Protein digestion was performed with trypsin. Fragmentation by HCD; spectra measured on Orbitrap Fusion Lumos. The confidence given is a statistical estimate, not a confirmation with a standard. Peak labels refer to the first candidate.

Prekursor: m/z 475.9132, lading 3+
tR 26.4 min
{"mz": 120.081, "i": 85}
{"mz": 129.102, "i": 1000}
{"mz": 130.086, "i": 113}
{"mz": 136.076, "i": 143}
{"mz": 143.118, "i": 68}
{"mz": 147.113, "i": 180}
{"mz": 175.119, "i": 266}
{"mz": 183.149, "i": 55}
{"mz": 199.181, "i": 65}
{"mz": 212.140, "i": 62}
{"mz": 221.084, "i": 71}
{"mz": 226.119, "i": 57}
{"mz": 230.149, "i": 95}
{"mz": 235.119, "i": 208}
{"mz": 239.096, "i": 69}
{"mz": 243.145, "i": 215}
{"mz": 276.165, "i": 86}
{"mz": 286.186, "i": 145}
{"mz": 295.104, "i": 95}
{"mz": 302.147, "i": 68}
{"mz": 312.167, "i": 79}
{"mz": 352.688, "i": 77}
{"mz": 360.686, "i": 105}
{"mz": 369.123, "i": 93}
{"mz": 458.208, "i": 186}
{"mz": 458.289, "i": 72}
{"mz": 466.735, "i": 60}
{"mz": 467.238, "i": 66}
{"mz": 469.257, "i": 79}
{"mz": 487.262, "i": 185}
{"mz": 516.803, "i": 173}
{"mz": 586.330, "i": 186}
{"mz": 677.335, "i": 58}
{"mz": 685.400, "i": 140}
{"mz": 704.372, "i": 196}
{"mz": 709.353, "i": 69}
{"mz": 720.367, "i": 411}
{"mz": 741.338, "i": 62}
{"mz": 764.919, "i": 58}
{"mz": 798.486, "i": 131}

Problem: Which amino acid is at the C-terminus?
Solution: R (arginine).

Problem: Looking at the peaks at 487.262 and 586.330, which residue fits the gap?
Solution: gap=99.068; residue=valine (V); residue mass=99.068

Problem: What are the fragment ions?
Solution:
- 175.119: y1
- 487.262: y5
- 586.330: y6
- 685.400: y7
- 798.486: y8
- 516.803: y10^2
- 243.145: b2
- 741.338: b6
- 312.167: y3-NH3
- 469.257: y5-H2O
- 226.119: b2-NH3

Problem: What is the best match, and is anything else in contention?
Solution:
- KNC(triox)PHIVVGTPGR - probable